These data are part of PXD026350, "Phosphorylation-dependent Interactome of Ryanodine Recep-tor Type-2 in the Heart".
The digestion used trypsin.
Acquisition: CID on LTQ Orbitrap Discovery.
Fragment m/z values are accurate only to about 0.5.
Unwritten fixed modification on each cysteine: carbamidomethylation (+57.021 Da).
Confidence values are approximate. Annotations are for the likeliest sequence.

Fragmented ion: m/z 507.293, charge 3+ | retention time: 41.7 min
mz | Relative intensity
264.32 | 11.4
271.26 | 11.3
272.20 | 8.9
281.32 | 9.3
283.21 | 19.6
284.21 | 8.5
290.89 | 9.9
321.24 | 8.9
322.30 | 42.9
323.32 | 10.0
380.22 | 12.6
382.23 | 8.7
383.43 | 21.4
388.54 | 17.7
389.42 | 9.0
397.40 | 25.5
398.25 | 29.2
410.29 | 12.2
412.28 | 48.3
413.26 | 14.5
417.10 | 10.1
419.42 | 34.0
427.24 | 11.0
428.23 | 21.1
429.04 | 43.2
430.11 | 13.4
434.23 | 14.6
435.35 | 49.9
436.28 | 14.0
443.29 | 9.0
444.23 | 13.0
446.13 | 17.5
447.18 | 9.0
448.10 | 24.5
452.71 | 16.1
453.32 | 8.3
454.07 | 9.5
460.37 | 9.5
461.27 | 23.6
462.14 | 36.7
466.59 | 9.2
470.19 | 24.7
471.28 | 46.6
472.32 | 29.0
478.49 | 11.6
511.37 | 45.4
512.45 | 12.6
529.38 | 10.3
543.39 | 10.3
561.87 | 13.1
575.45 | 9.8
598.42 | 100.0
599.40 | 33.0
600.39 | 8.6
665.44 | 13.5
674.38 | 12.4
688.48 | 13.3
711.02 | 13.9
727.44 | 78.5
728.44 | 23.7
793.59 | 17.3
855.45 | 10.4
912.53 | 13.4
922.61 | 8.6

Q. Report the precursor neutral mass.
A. M = (m/z − 1.00728) × 3 = 1518.857 Da.

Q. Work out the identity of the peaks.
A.
322.30 y2 +FR
435.35 y3 +I
598.42 y4 +Y
727.44 y5 +E
855.45 y6 +Q
428.23 y6^2
912.53 y7 +G
561.87 y9^2 +IP
711.02 y12^2 +GKL
398.25 b4
511.37 b5 +I
665.44 b7 +PG
793.59 b8 +Q
397.40 b8^2
922.61 b9 +E
462.14 b9^2
543.39 b10^2 +Y
436.28 y3 M+1
512.45 b5 M+1
599.40 y4 M+1
728.44 y5 M+1

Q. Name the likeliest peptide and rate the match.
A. VGKLIPGQEYIFR, 99%

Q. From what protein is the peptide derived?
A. Titin (Ttn, A2ASS6), residues 20842 to 20854.

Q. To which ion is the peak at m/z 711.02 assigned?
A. m/z 711.02 is y12^2: the last 12 residues (GKLIPGQEYIFR), charge 2+.

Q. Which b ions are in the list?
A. b4, b5, b7, b8, b9 and b10.

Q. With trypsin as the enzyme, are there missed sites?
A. Yes: after K3 (1 in all).